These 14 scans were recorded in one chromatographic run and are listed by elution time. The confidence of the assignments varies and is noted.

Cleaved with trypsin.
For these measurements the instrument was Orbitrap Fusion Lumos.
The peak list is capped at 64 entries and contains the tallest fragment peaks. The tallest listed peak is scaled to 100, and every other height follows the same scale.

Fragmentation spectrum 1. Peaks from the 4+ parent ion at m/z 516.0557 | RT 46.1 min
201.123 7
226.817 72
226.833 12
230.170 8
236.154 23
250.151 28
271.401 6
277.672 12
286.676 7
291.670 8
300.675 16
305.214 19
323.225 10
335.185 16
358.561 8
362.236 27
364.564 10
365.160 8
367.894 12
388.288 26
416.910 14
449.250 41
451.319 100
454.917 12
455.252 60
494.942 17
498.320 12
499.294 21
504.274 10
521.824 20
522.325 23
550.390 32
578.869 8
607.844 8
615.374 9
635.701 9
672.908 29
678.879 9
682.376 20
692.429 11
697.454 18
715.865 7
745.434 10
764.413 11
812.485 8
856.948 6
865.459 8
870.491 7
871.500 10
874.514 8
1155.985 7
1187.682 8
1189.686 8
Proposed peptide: [+304.2071]-GHTSK[+304.2071]EDFVK[+304.2071] at M+1 (99%)
Peak identities: b2^2 at 250.151, b3-H2O^2 at 291.670, b3^2 at 300.675, intact tag at 305.214, b4-H2O^2 at 335.185, b1 at 362.236, b6^3 at 416.910, y1 at 451.319, b7^3 at 455.252, b2 at 499.294, b8^3 at 504.274, y2 at 550.390, b7^2 at 682.376, y3 at 697.454, int SK[+304.2071]ED at 764.413, y4 at 812.485

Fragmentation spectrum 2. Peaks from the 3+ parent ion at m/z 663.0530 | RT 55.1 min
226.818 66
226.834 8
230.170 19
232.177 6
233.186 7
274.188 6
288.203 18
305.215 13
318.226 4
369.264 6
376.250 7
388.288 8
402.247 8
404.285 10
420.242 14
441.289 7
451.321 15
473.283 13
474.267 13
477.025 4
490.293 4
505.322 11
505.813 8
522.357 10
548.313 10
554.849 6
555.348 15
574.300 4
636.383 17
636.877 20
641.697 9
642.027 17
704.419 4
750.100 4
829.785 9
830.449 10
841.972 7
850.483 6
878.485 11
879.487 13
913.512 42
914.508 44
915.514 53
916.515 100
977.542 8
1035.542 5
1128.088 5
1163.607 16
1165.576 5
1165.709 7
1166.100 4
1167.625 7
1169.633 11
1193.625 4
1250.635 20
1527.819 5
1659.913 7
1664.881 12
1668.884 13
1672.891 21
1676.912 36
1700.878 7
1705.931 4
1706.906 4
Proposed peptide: [+304.2071]-K[+304.2071]GSQ[+0.9840]VYIEGQLR (99%)
Peak identities: y2 at 288.203, intact tag at 305.215, b1^2 at 369.264, b3^2 at 441.289, y4 at 473.283, b4^2 at 505.813, b5^2 at 555.348, b6^2 at 636.877, b10-NH3^2 at 841.972, b10^2 at 850.483, y7 at 878.485, y8 at 977.542, y10 at 1193.625, y11 at 1250.635

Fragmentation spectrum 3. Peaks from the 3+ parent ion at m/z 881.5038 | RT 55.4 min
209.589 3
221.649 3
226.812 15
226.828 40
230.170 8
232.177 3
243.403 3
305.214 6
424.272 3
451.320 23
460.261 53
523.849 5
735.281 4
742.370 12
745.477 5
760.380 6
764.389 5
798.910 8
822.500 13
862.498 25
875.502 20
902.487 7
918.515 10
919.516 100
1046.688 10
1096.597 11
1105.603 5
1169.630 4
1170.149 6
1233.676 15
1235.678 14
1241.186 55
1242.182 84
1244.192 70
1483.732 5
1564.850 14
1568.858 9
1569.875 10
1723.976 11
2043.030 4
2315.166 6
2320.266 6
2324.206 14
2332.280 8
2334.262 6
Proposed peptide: [+304.2071]-TLREN[+0.9840]GTYNEIYK[+304.2071]K[+304.2071] (25%) / something unlisted (75%)
Peak identities: intact tag at 305.214, y1 at 451.320, b5^2 at 460.261, y3^2 at 523.849, b10^2 at 742.370, b11^2 at 798.910, y9^2 at 862.498, parent-H2O^3 at 875.502, b5-NH3 at 902.487, b5 at 919.516, y3 at 1046.688, b13^2 at 1096.597, b10 at 1483.732, y9 at 1723.976

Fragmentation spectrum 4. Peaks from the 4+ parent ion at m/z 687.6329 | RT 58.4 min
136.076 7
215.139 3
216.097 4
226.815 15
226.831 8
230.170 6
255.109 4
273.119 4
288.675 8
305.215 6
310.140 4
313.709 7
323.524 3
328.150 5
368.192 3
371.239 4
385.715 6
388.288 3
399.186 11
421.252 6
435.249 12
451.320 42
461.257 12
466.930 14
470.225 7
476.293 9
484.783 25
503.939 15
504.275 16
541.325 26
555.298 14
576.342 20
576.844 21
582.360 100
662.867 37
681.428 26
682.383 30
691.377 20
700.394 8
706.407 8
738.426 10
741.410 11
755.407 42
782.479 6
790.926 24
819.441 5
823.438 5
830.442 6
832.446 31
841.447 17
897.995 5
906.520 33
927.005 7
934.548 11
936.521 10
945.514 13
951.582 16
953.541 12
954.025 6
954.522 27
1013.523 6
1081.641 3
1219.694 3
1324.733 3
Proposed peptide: [+304.2071]-RN[+0.9840]GHVVIAGDGQATLGNTVMK[+304.2071] (99%)
Peak identities: int TL at 215.139, int NT at 216.097, int GNT-H2O at 255.109, int GNT at 273.119, b2^2 at 288.675, intact tag at 305.215, b6^3 at 323.524, b4^2 at 385.715, b5^2 at 435.249, y1 at 451.320, b11^3 at 461.257, b6^2 at 484.783, b12^3 at 503.939, b12^3 iso1 at 504.275, b7^2 at 541.325, b2 at 576.342, b8^2 at 576.844, y2 at 582.360, b10^2 at 662.867, y3 at 681.428, b11^2 at 691.377, b12^2 at 755.407, y4 at 782.479, b13^2 at 790.926, b14-H2O^2 at 832.446, b14^2 at 841.447, b15^2 at 897.995, y6-NH3 at 936.521, y6 at 953.541, b7 at 1081.641, b10 at 1324.733

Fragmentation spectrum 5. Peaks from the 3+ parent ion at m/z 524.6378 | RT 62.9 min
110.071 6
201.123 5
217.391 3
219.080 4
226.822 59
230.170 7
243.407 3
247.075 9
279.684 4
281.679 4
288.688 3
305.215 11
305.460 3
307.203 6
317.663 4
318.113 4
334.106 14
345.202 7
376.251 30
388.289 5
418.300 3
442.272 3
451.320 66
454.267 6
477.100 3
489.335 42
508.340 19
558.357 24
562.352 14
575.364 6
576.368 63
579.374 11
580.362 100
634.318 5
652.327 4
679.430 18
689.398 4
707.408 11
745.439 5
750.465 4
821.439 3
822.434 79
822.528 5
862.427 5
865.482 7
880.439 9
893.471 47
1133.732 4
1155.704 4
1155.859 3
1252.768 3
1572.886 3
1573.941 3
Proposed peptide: [+304.2071]-ALSMDAVQ[+0.9840]K[+304.2071] (99%)
Peak identities: int LS at 201.123, int SM at 219.080, int MD at 247.075, intact tag at 305.215, int MDA at 318.113, int SMD at 334.106, b1 at 376.251, y1 at 451.320, b2 at 489.335, b3-H2O at 558.357, y2-H2O at 562.352, b3 at 576.368, y2 at 580.362, y3 at 679.430, b4-H2O at 689.398, b4 at 707.408, y4 at 750.465, b5 at 822.434, a6 at 865.482, b6 at 893.471

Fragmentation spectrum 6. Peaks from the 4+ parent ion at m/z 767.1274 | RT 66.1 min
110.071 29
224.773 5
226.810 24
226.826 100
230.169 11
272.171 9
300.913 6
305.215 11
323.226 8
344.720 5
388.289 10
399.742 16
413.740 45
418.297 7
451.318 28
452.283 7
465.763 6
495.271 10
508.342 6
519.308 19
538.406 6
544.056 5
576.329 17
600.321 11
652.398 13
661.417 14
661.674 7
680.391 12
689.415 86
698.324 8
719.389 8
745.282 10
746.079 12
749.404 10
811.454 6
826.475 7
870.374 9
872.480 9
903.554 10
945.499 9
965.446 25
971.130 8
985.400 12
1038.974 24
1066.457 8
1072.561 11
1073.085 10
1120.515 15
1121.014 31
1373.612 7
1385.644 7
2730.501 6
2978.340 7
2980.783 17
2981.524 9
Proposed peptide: [+304.2071]-VDGLHYFSD[-18.0106]NK[+304.2071]DVDGDQTYMR (10%) / [+304.2071]-VDGLHYFSDNK[+304.2071]D[-18.0106]VDGDQTYMR (10%) / [+304.2071]-VDGLHYFS[-18.0106]DNK[+304.2071]DVDGDQTYMR (10%) / something unlisted (70%)
Peak identities (first sequence): Imm-H at 110.071, intact tag at 305.215, b5^2 at 413.740, b6^2 at 495.271, b2 at 519.308, b3 at 576.329, a4 at 661.417, b4 at 689.415, y5 at 698.324, b5 at 826.475, y7 at 870.374, y14^2 at 965.446, y8 at 985.400, y15^2 at 1038.974, y9-H2O at 1066.457, y16^2 at 1120.515, y16^2 iso1 at 1121.014

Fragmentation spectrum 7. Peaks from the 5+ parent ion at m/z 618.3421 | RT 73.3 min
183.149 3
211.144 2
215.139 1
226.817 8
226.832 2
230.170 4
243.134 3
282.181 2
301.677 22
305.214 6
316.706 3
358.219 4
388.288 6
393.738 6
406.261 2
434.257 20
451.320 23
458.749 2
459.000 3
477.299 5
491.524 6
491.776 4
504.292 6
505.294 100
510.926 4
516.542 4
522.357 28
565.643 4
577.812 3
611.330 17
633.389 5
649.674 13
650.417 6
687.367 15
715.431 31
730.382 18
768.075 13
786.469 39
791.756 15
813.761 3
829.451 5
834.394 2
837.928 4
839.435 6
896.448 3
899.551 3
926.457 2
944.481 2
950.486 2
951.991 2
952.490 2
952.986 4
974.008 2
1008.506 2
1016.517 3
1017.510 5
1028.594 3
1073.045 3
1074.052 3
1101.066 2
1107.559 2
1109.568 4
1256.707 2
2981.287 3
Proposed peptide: [+304.2071]-EAPLAIELDHDK[+304.2071]VMNMQAK[+304.2071] with a sodium ion in place of a proton (+21.982 Da) (unlocalised) (90%)
Peak identities: int PL-CO at 183.149, int PL at 211.144, int IE-CO at 215.139, int IE at 243.134, int APL at 282.181, intact tag at 305.214, a1 at 406.261, b1 at 434.257, y1 at 451.320, a2 at 477.299, b2 at 505.294, y2 at 522.357, y9^3 at 565.643, y10^3 at 611.330, y3-NH3 at 633.389, y11^3 at 649.674, y3 at 650.417, y12^3 at 687.367, b4 at 715.431, y13^3 at 730.382, y14^3 at 768.075, b5 at 786.469, y15^3 at 791.756, y16^3 at 829.451, b6 at 899.551, y11^2 at 974.008, b7 at 1028.594, b9 at 1256.707

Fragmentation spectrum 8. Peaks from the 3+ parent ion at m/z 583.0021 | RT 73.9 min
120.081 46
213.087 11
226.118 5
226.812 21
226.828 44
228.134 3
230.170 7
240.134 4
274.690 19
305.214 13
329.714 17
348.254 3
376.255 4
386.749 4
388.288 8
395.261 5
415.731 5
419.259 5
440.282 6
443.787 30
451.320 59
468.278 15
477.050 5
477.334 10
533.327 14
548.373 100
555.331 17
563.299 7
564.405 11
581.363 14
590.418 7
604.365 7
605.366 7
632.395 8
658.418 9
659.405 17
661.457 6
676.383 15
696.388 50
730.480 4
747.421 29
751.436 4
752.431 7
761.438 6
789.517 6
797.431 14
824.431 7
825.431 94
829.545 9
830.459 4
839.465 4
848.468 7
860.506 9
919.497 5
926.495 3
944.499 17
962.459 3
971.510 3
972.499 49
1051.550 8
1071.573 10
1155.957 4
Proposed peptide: [+304.2071]-YIDQ[+0.9840]FVQPK[+304.2071] (99%)
Peak identities: Imm-F at 120.081, int QP at 226.118, int VQ at 228.134, y2^2 at 274.690, intact tag at 305.214, a1 at 440.282, y1 at 451.320, b1 at 468.278, y2 at 548.373, b2 at 581.363, y3-H2O at 658.418, y3-NH3 at 659.405, b3 at 696.388, a4 at 797.431, b4 at 825.431, a5 at 944.499, b5 at 972.499, b6 at 1071.573

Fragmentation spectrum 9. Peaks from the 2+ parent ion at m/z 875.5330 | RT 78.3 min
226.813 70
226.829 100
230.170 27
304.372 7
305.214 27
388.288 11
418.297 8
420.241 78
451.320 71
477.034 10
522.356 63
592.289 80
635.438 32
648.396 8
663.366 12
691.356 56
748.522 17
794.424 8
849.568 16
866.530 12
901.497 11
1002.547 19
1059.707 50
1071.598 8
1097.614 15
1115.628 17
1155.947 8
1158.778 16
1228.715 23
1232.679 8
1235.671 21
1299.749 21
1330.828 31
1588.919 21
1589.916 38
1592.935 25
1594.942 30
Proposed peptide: [+304.2071]-N[+0.9840]GDVPLTIIAK[+304.2071] (99%)
Peak identities: intact tag at 305.214, b1 at 420.241, y1 at 451.320, y2 at 522.356, b3 at 592.289, y3 at 635.438, a4 at 663.366, b4 at 691.356, y4 at 748.522, y5 at 849.568, parent-H2O^2 at 866.530, b6 at 901.497, b7 at 1002.547, y7 at 1059.707, b8-H2O at 1097.614, b8 at 1115.628, y8 at 1158.778, b9 at 1228.715, b10 at 1299.749, y10 at 1330.828

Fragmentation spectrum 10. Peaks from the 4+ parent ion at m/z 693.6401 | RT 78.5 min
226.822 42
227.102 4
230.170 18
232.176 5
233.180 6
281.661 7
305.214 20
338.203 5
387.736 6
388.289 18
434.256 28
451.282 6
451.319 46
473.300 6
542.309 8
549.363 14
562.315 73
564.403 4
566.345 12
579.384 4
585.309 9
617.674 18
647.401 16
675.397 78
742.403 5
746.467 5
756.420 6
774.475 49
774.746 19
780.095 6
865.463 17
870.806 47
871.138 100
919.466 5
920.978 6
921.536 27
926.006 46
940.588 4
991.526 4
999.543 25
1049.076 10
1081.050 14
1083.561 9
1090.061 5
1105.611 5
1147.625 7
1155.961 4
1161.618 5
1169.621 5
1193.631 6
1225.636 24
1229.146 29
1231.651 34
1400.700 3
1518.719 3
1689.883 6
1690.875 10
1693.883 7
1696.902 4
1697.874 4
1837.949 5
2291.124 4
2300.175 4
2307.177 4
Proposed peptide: unassigned

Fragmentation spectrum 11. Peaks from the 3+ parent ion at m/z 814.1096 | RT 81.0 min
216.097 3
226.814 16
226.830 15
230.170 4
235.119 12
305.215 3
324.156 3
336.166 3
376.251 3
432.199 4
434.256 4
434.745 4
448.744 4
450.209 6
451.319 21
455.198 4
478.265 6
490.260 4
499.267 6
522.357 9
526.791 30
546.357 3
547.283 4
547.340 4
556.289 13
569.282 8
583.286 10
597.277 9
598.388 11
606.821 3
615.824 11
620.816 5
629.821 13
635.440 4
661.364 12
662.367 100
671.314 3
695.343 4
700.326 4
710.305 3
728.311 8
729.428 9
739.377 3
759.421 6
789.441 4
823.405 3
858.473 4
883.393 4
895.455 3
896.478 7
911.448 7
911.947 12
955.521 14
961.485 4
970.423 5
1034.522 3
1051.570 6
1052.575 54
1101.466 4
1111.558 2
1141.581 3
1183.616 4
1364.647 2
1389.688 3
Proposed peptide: [+304.2071]-Q[+0.9840]LQNMNMAQLQAEIAK[+304.2071] (85%) / something unlisted (15%)
Peak identities: intact tag at 305.215, b1 at 434.256, y1 at 451.319, y2 at 522.357, b2 at 547.340, y3 at 635.440, b4 at 789.441, b6 at 1034.522, b9 at 1364.647

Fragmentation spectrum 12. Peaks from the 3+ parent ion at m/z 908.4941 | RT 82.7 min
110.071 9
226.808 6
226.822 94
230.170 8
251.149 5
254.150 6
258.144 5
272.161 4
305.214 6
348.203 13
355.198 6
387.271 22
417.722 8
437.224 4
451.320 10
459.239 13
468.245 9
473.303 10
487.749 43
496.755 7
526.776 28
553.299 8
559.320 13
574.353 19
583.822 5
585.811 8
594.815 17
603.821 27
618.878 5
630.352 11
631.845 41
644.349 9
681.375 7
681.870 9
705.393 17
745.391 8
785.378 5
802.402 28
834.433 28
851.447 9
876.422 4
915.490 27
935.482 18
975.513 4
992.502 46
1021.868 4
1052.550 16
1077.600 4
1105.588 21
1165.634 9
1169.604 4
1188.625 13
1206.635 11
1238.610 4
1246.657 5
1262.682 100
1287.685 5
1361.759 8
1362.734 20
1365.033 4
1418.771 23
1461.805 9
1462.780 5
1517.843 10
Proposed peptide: [+304.2071]-PATMETGLTVGVPLHINEGDVLR (99%)
Peak identities: Imm-H at 110.071, int LH at 251.149, int GVP at 254.150, int TVG at 258.144, int TGL at 272.161, intact tag at 305.214, int PLH at 348.203, y3 at 387.271, b2 at 473.303, y9^2 at 526.776, y5 at 559.320, b3 at 574.353, y11^2 at 631.845, y12^2 at 681.375, b4 at 705.393, y7-NH3 at 785.378, y7 at 802.402, b5 at 834.433, y8 at 915.490, b6 at 935.482, b7 at 992.502, y9 at 1052.550, b8 at 1105.588, y10 at 1165.634, b9-H2O at 1188.625, b9 at 1206.635, y11 at 1262.682, b10-H2O at 1287.685, y12 at 1361.759, b11 at 1362.734, y13 at 1418.771, b12 at 1461.805, y14 at 1517.843

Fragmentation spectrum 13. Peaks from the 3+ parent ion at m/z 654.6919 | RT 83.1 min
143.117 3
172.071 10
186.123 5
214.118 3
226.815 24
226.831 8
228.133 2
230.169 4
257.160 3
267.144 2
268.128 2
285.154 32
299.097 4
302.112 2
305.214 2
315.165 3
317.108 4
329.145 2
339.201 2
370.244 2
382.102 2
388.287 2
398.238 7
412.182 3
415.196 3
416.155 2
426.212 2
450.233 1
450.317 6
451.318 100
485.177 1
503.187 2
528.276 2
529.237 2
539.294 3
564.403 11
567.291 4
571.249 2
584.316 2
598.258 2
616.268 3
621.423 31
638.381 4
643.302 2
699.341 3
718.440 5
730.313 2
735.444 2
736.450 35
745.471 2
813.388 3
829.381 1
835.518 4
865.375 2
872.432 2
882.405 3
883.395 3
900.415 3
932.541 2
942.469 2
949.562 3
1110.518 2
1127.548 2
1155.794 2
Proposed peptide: NGLLWDNSLNVDGIK[+304.2071] (99%)
Peak identities: b2 at 172.071, int NV-CO at 186.123, int NV at 214.118, int LN at 228.133, a3 at 257.160, b3-H2O at 267.144, b3-NH3 at 268.128, b3 at 285.154, int DNS-H2O at 299.097, int WD at 302.112, intact tag at 305.214, int NSL at 315.165, int DNS at 317.108, int NVD at 329.145, a4 at 370.244, b4 at 398.238, int LWD at 415.196, int WDN at 416.155, y1 at 451.318, int WDNS at 503.187, int LLWD at 528.276, int LWDN at 529.237, y2 at 564.403, b5-NH3 at 567.291, b5 at 584.316, y3 at 621.423, b6 at 699.341, y4-H2O at 718.440, y4 at 736.450, b7 at 813.388, y5 at 835.518, b8-H2O at 882.405, b8-NH3 at 883.395, b8 at 900.415, y6-NH3 at 932.541, y6 at 949.562, b10-NH3 at 1110.518, b10 at 1127.548

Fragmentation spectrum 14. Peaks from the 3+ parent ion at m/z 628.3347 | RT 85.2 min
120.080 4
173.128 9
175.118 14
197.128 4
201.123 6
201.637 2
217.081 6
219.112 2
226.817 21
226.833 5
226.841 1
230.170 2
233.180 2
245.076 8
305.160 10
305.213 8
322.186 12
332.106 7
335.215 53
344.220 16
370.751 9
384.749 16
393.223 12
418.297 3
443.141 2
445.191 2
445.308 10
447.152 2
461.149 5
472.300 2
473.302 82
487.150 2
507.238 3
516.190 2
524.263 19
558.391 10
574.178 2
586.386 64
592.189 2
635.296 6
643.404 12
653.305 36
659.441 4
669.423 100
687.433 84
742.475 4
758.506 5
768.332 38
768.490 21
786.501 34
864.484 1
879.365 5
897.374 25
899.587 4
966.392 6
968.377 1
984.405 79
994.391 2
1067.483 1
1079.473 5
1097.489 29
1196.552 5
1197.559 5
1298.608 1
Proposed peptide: [+304.2071]-PALTVLSEDEMAFR (99%)
Peak identities: Imm-F at 120.080, int TV-CO at 173.128, y1 at 175.118, int TV at 201.123, int SE at 217.081, int AF at 219.112, int ED at 245.076, y2-NH3 at 305.160, intact tag at 305.213, y2 at 322.186, int SED at 332.106, y3 at 393.223, int LSED at 445.191, a2 at 445.308, int DEMA at 447.152, int SEDE at 461.149, b2 at 473.302, y4-NH3 at 507.238, y4 at 524.263, a3 at 558.391, b3 at 586.386, y5-H2O at 635.296, y5 at 653.305, a4 at 659.441, b4-H2O at 669.423, b4 at 687.433, a5 at 758.506, y6 at 768.332, b5-H2O at 768.490, b5 at 786.501, y7-H2O at 879.365, y7 at 897.374, b6 at 899.587, y8-H2O at 966.392, y8 at 984.405, y9-H2O at 1079.473, y9 at 1097.489, y10 at 1196.552, y10 iso1 at 1197.559